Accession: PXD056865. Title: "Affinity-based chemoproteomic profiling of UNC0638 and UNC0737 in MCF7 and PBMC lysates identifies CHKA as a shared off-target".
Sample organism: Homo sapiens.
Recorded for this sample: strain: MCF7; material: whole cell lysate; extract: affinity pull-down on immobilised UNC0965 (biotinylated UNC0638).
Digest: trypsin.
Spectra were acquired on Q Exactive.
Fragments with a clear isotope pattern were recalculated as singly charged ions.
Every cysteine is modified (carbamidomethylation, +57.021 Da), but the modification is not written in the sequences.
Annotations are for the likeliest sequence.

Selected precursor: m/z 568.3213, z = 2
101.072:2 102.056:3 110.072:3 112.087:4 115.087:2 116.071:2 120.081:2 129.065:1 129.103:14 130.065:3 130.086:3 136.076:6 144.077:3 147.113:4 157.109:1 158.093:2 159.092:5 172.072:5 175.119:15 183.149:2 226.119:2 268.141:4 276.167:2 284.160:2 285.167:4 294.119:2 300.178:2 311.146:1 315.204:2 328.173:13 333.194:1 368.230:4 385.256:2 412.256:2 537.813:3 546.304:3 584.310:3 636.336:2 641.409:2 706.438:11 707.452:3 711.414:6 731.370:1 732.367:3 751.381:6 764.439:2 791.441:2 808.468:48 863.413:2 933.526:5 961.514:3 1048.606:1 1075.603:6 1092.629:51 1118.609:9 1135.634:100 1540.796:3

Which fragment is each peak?
175.119 y1, 385.256 y3, 711.414 y6, 808.468 y7, 172.072 b1, 328.173 b2, 751.381 b6, 961.514 b8, 157.109 y1-H2O, 158.093 y1-NH3, 368.230 y3-NH3, 791.441 y7-NH3, 311.146 b2-NH3, 144.077 a1, 300.178 a2, 933.526 a8, 1135.634 precursor, 101.072 Imm-Q, 112.087 Imm-R-NH3

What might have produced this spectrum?
[Carbamyl]-QRPPQTPLR (90%)

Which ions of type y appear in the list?
y1, y3, y6 and y7.

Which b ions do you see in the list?
b1, b2, b6 and b8.

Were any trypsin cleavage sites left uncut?
Zero missed sites.